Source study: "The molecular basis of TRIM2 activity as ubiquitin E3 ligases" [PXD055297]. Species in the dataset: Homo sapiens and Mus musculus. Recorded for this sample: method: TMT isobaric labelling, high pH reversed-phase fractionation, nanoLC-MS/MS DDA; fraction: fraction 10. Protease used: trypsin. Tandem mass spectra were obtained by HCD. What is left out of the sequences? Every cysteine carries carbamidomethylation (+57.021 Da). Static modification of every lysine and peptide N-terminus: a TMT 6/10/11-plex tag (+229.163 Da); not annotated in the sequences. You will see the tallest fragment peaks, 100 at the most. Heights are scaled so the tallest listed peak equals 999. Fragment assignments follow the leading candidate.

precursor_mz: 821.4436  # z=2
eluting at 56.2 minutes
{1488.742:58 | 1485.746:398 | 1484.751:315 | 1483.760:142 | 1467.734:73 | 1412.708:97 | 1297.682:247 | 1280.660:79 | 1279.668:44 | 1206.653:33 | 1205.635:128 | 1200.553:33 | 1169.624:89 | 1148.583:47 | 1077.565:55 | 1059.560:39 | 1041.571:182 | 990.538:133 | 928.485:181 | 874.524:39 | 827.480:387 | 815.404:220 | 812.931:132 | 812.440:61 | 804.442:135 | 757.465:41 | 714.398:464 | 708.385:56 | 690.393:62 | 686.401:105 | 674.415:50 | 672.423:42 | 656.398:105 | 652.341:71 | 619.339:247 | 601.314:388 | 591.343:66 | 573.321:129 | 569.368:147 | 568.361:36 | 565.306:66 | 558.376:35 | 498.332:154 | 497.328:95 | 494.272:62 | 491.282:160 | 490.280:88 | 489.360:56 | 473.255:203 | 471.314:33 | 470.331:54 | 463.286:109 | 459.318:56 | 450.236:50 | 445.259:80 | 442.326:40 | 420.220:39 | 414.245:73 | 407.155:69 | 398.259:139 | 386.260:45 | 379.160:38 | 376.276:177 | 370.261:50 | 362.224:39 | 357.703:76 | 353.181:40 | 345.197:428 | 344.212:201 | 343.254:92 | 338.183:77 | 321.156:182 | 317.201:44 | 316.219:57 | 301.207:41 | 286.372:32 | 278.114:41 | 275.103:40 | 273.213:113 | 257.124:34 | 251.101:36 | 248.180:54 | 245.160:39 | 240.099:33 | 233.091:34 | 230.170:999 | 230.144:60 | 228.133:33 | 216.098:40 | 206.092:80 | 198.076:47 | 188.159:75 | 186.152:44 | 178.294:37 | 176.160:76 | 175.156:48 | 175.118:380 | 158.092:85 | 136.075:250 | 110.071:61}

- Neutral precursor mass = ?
  1640.873 Da, obtained as 2 × (m/z − 1.00728).

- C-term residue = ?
  Arginine [R].

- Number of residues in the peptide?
  It contains 12 residues.

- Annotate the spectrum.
  - 175.118: y1 +R
- 338.183: y2 +Y
- 494.272: y4 +GV
- 565.306: y5 +A
- 652.341: y6 +S
- 815.404: y7 +Y
- 928.485: y8 +I
- 1041.571: y9 +L
- 1169.624: y10 +Q
- 1297.682: y11 +Q
- 345.197: b1 +D
- 473.255: b2 +Q
- 601.314: b3 +Q
- 714.398: b4 +L
- 827.480: b5 +I
- 990.538: b6 +Y
- 1205.635: b9 +SAG
- 158.092: y1-NH3
- 321.156: y2-NH3
- 420.220: y3-NH3
- 1279.668: y11-H2O
- 1280.660: y11-NH3
- 1059.560: b7-H2O
- 317.201: a1
- 445.259: a2
- 573.321: a3
- 686.401: a4
- 812.440: parent-H2O++
- 812.931: parent-NH3++
- 216.098: internal SAG
- 228.133: internal AGV
- 233.091: internal YS-H2O
- 251.101: internal YS
- 257.124: internal QQ
- 379.160: internal YSAG
- 136.075: immonium Y
- 230.170: tag ion

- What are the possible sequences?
  DQQLIYSAGVYR
Confidence: very high, 99%
Other possibilities: none close

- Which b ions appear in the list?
  b1, b2, b3, b4, b5, b6 and b9.

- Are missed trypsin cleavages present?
  None were missed.